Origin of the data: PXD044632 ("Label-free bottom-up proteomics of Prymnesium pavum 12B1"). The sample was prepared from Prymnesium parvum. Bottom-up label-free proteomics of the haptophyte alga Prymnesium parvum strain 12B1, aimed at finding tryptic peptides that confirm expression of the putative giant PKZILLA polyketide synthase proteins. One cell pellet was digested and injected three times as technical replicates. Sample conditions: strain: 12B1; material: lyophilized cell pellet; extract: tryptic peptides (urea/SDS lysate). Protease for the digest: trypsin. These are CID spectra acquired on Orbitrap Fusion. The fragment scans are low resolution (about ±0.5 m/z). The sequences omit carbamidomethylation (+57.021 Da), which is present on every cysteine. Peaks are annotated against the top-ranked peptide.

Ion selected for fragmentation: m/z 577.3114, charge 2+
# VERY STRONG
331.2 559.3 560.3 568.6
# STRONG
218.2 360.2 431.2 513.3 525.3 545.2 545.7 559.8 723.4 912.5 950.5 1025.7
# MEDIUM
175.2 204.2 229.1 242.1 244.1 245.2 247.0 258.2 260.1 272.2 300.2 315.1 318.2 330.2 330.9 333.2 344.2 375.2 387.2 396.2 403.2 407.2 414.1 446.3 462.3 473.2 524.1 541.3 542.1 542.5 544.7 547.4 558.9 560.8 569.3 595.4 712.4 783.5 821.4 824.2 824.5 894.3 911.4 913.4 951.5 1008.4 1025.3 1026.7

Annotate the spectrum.
y2 +GK at 204.2, y3 +E at 333.2, y4 +E at 462.3, y6 +HL at 712.4, y7 +A at 783.5, y8 +E at 912.5, y9 +I at 1025.7, y9 2+ at 513.3, b2 +KI at 242.1, b7 at 821.4, b8 +E at 950.5, p-H2O 2+ at 568.6, y8 iso1 at 913.4, b8 iso1 at 951.5, y9 iso1 at 1026.7

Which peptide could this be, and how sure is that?
KIEAHLEEGK
Match confidence: firm, 99%
Other possibilities: none in contention